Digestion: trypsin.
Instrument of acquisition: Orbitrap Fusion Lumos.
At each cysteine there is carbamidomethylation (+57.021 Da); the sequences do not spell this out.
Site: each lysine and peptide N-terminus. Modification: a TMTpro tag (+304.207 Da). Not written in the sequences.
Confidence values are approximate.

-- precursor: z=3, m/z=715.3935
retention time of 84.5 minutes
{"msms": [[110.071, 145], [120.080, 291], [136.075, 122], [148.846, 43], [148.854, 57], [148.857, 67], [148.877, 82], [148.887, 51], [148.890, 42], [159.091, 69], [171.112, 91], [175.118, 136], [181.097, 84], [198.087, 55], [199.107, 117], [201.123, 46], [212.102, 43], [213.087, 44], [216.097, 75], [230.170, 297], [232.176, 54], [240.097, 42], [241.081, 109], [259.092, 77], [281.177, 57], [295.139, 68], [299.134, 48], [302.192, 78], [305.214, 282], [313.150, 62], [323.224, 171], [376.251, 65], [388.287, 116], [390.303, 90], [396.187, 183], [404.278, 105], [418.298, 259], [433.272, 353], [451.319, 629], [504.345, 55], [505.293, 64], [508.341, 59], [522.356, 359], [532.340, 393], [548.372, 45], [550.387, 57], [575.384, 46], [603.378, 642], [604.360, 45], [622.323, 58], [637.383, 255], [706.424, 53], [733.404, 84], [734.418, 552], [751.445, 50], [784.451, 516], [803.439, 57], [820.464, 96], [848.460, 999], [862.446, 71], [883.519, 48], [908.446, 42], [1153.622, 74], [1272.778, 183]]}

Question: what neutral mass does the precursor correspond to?
The neutral mass is 2143.159 Da, from (m/z − 1.00728) × 3.

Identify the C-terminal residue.
K (lysine).

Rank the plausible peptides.
QVAMNPTNTVFDAK - 0.99

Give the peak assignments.
451.319 is y1 +K, 522.356 is y2 +A, 637.383 is y3 +D, 784.451 is y4 +F, 883.519 is y5 +V, 433.272 is b1 +Q, 532.340 is b2 +V, 603.378 is b3 +A, 734.418 is b4 +M, 848.460 is b5 +N, 504.345 is a2, 575.384 is a3, 706.424 is a4, 820.464 is a5, 171.112 is internal-VA, 181.097 is internal-PT-H2O, 198.087 is internal-TN-H2O, 199.107 is internal-PT, 201.123 is internal-TV, 212.102 is internal-NP, 216.097 is internal-TN, 295.139 is internal-NPT-H2O, 313.150 is internal-NPT, 120.080 is imm F, 305.214 is intact tag

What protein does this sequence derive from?
Heat shock cognate 71 kDa protein (Hspa8, P63017), residues 58 to 71.

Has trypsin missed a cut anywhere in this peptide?
No, none.